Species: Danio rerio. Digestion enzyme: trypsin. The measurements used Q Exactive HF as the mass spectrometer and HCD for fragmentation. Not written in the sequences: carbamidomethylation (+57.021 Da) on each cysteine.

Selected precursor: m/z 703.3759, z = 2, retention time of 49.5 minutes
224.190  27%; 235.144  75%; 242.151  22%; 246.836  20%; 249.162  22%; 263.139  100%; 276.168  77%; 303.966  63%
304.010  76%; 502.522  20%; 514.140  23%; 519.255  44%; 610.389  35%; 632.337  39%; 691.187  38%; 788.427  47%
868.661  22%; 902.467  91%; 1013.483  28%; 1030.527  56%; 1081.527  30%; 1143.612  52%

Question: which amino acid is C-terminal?
Arginine, written R.

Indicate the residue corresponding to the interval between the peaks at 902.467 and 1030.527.
Gap of 128.060 observed, consistent with residue mass 128.059 for glutamine (Q).

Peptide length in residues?
12 residues.

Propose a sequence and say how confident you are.
VYLQNGVIQDTR 0.99

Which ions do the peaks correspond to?
276.168: y2 +TR | 519.255: y4 +QD | 632.337: y5 +I | 788.427: y7 +GV | 902.467: y8 +N | 1030.527: y9 +Q | 1143.612: y10 +L | 263.139: b2 +VY | 235.144: a2 | 242.151: int. LQ